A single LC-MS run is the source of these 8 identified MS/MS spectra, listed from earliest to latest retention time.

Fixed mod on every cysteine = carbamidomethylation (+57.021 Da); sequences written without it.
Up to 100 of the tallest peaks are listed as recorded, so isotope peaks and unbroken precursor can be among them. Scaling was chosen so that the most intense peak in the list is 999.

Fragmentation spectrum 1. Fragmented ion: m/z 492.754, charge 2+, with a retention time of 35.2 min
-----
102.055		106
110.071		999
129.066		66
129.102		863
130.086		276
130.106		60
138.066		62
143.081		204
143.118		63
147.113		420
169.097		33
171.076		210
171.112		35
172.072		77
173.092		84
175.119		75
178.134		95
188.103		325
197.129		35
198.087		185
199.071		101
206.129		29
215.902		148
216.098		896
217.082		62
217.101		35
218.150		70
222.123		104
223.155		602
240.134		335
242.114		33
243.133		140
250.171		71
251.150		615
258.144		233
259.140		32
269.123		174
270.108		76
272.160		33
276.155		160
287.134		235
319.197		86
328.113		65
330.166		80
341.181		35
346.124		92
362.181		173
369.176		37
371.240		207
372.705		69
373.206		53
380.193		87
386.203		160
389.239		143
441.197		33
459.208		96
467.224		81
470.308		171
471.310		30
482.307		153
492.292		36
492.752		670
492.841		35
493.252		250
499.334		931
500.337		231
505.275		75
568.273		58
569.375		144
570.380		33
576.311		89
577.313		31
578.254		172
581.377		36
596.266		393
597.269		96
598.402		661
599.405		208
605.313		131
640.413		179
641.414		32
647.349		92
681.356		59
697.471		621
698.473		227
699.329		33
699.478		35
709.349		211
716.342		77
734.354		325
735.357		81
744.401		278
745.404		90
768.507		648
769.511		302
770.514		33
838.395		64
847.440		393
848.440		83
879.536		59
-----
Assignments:
110.071	immonium H
129.102	y1-H2O
492.752	precursor++
251.150	b2
223.155	a2
147.113	y1
596.266	b5
847.440	y7
734.354	y6
130.086	y1-NH3
493.252	precursor++ 13C
258.144	y2-H2O
709.349	b6
362.181	b3-H2O
578.254	b5-H2O
276.155	y2
389.239	y3
605.313	y5
102.055	immonium E
459.208	LESE internal
597.269	b5 13C
346.124	ESE internal
380.193	b3
848.440	y7 13C
735.357	y6 13C
467.224	b4
330.166	LES internal
716.342	y6-H2O
328.113	ESE-H2O internal
838.395	b7
130.106	y1-H2O 13C
681.356	a6
568.273	a5
Assignment: HLESELEK
Assignment confidence: 99%
Also possible: n/a

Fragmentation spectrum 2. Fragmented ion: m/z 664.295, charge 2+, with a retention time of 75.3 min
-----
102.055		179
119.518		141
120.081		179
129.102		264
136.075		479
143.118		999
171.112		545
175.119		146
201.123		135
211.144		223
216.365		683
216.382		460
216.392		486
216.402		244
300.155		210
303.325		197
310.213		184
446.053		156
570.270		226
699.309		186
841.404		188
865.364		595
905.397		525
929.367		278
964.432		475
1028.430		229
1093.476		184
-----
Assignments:
143.118	a2
865.364	y7-CH4SO
171.112	b2
964.432	y8-CH4SO
929.367	y7
1028.430	y8
570.270	y4
300.155	b3
699.309	y5
1093.476	y9-CH4SO
120.081	immonium F
102.055	immonium E
175.119	y1
Assignment: GIEVDDETFM(ox)R
Assignment confidence: 99%
Also possible: n/a

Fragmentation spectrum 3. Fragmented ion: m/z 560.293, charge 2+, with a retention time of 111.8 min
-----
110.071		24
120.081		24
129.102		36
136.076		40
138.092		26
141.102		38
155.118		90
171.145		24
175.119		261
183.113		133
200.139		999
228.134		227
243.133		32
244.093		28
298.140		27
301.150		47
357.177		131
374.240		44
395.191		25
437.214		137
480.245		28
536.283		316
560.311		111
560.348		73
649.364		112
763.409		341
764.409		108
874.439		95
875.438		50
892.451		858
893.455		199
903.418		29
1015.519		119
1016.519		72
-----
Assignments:
200.139	a2
892.451	y7
763.409	y6
536.283	y4
175.119	y1
228.134	b2
893.455	y7 13C
437.214	y3
357.177	b3
649.364	y5
764.409	y6 13C
874.439	y7-H2O
875.438	y7-H2O 13C
243.133	IE internal
244.093	EN internal
120.081	immonium F
Assignment: NIENIVFDR
Assignment confidence: 99%
Also possible: n/a

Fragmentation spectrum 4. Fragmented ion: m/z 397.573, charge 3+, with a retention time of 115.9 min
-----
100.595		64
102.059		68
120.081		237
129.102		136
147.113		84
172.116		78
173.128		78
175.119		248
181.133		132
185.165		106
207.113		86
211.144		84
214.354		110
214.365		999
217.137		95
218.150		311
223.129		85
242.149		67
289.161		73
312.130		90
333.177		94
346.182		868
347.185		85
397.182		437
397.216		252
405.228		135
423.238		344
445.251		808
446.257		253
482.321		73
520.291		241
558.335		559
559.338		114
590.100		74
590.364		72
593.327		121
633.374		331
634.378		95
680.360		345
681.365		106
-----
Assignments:
346.182	y3
445.251	y4
558.335	y5
423.238	b3
633.374	b5
446.257	y4 13C
175.119	y1
520.291	b4
120.081	immonium F
405.228	b3-H2O
559.338	y5 13C
634.378	b5 13C
223.129	y4++
347.185	y3 13C
211.144	PI internal
289.161	y2
Assignment: KFFPILVGNR
Assignment confidence: 99%
Also possible: n/a

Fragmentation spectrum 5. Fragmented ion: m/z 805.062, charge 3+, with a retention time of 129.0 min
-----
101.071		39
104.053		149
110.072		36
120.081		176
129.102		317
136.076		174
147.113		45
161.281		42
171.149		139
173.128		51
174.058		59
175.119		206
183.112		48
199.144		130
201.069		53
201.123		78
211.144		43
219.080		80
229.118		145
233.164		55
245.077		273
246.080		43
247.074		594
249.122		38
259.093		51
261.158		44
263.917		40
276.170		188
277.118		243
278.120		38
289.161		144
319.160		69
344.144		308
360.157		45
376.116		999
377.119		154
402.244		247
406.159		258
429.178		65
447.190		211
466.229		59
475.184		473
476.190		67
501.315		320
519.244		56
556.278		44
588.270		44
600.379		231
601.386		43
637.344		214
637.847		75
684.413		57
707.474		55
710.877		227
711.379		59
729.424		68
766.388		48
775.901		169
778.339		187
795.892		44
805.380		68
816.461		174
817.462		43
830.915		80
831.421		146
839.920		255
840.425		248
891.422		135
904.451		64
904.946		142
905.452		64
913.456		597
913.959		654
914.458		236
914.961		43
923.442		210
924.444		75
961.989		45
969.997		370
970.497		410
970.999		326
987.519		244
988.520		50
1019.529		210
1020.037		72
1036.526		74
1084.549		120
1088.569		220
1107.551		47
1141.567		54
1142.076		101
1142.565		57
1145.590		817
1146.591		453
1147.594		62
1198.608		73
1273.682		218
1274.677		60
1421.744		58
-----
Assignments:
376.116	b3
1145.590	y11
913.959	y16++ 13C
913.456	y16++
247.074	b2
475.184	b4
1146.591	y11 13C
970.497	y17++ 13C
969.997	y17++
970.999	y17++ 13C2
501.315	y4
344.144	DEV internal
245.077	DE internal
406.159	FEE internal
839.920	y15++
840.425	y15++ 13C
402.244	y3
987.519	y9
277.118	FE internal
914.458	y16++ 13C2
600.379	y5
710.877	y13++
1088.569	y10
1273.682	y12
637.344	y12++
447.190	a4
1019.529	y18++
175.119	y1
276.170	FK internal
120.081	immonium F
816.461	y7
377.119	b3 13C
104.053	immonium M
831.421	y15-H2O++ 13C
229.118	EV internal
289.161	y2
904.946	y16-NH3++
171.149	VV-CO internal
199.144	VV internal
1142.076	y20++ 13C
830.915	y15-H2O++
219.080	a2
201.123	EV-CO internal
637.847	y12++ 13C
1020.037	y18++ 13C
729.424	y6
476.190	b4 13C
905.452	y16-NH3++ 13C
904.451	y16-H2O++
1147.594	y11 13C2
1274.677	y12 13C
711.379	y13++ 13C
519.244	IFEE internal
233.164	IF-CO internal
1141.567	y20++
259.093	EE internal
988.520	y9 13C
766.388	y14-H2O++
588.270	b5
261.158	IF internal
914.961	y16++ 13C3
817.462	y7 13C
601.386	y5 13C
246.080	DE internal 13C
278.120	FE internal 13C
249.122	FE-CO internal
Assignment: MDEVIFEEFKGTGNSEVVLNR
Assignment confidence: 99%
Also possible: n/a

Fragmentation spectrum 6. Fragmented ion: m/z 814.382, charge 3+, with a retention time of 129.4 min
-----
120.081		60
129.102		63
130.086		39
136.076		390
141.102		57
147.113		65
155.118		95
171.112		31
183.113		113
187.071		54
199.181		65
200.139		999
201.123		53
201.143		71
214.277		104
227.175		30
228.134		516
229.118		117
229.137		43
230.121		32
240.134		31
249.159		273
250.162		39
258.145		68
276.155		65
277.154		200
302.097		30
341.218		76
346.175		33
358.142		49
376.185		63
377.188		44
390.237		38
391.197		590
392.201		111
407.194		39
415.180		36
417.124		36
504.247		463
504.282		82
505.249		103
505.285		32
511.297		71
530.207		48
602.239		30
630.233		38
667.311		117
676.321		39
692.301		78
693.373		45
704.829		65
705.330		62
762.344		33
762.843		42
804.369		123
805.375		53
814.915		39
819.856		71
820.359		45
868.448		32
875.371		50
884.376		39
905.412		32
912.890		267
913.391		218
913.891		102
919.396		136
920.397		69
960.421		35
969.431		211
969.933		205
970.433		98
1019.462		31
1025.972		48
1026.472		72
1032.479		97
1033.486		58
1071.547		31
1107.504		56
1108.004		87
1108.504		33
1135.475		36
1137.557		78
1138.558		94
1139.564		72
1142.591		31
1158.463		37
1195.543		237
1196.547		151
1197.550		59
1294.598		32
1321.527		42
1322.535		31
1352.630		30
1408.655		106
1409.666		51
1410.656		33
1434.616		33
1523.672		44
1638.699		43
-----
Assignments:
200.139	a2
391.197	b3
228.134	b2
504.247	y4
136.076	immonium Y
249.159	IY-CO internal
912.890	y16++
1195.543	y9
913.391	y16++ 13C
277.154	IY internal
1196.547	y9 13C
919.396	y7
804.369	y6
229.118	ID internal
667.311	y5
392.201	b3 13C
1408.655	y12
505.249	y4 13C
913.891	y16++ 13C2
1032.479	y8
1108.004	y19++ 13C
504.282	b4
1026.472	y18++ 13C
201.143	a2 13C
819.856	y14++
920.397	y7 13C
258.145	y2-H2O
276.155	y2
704.829	y12++
199.181	IL-CO internal
147.113	y1
129.102	y1-H2O
705.330	y12++ 13C
1197.550	y9 13C2
1033.486	y8 13C
1107.504	y19++
187.071	GE internal
201.123	ID-CO internal
805.375	y6 13C
1409.666	y12 13C
875.371	y15-H2O++
358.142	PME internal
1025.972	y18++
820.359	y14++ 13C
1523.672	y13
1638.699	y14
229.137	b2 13C
762.843	y13++ 13C
250.162	IY-CO internal 13C
884.376	y15++
676.321	y11++
130.086	y1-NH3
407.194	y3
390.237	IYI internal
415.180	LGED internal
417.124	GEDD internal
960.421	y17-H2O++
762.344	y13++
1108.504	y19++ 13C2
505.285	b4 13C
230.121	ID internal 13C
171.112	LG internal
302.097	GED internal
227.175	IL internal
Assignment: NIYILGEDDGGVYIDHYPMEK
Assignment confidence: 99%
Also possible: n/a

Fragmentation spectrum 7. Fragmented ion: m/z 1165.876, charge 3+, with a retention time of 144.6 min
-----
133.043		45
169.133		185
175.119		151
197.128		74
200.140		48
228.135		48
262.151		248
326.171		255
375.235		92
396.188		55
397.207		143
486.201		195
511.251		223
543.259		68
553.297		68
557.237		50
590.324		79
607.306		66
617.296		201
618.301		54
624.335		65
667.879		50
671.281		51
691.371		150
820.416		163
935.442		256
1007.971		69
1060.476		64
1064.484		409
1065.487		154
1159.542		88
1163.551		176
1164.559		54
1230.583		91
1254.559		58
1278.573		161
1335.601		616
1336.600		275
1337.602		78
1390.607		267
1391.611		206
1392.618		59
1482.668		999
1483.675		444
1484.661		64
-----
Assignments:
1482.668	y13
1335.601	y12
1483.675	y13 13C
1064.484	y9
1336.600	y12 13C
1390.607	b13
935.442	y8
326.171	PVE internal
262.151	y2
511.251	PVEAN internal
1391.611	b13 13C
617.296	b6
486.201	CPVE internal
169.133	PV-CO internal
1163.551	y10
820.416	y7
1278.573	y11
1065.487	y9 13C
175.119	y1
691.371	y6
397.207	PVEA internal
375.235	y3
1230.583	b12
1159.542	b11
590.324	y5
1337.602	y12 13C2
197.128	PV internal
553.297	b6-CH4SO
543.259	PSCVV internal
624.335	PVEANI internal
1060.476	b10
1392.618	b13 13C2
1164.559	y10 13C
618.301	b6 13C
200.140	NI-CO internal
228.135	NI internal
133.043	immonium C(cam)
Assignment: IEGGLM(ox)PSCVVACPVEANIFGDVEDETSQISR
Assignment confidence: 99%
Also possible: n/a

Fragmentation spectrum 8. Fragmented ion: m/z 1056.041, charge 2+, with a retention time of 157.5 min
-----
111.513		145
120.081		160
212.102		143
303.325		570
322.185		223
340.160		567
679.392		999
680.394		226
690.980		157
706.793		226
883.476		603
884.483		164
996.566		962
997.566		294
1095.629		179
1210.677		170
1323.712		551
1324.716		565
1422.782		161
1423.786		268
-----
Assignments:
679.392	y5
996.566	y8
883.476	y7
340.160	PNQ internal
1324.716	y11 13C
1323.712	y11
997.566	y8 13C
1423.786	y12 13C
680.394	y5 13C
322.185	y2
1095.629	y9
884.483	y7 13C
1422.782	y12
120.081	immonium F
212.102	PN internal
Assignment: SDFPNQVNNVLGFPFIFR
Assignment confidence: 90%
Also possible: n/a

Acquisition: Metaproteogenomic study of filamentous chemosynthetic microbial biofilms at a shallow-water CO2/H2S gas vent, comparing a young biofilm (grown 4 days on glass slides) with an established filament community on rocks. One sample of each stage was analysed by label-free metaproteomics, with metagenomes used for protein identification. Proteins extracted in Laemmli buffer with DTT, sonication, 95 °C, then urea; SDS-PAGE in-gel tryptic digest; label-free nanoLC-MS/MS on C18 with Q Exactive HF, data-dependent top-20 HCD; X!Tandem search against metagenomes. Proteolytic enzyme: trypsin.